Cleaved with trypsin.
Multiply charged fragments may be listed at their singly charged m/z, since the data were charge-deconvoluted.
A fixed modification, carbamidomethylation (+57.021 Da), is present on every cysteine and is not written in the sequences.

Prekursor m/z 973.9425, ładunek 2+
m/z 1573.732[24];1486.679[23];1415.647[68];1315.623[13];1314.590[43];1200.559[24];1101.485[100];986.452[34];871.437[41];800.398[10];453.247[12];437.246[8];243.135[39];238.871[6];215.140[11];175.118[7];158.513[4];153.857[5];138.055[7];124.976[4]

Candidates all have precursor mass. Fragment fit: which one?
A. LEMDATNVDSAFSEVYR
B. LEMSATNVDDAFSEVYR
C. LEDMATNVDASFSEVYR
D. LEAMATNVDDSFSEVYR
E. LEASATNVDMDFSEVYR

B; LEMSATNVDDAFSEVYR.

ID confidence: 99%
Peak labels:
y1 175.118
a2 215.140
b2 243.135
y3 437.246
y6 800.398
y7 871.437
y8 986.452
y9 1101.485
y10 1200.559
y11 1314.590
y12 1415.647
y13 1486.679
y14 1573.732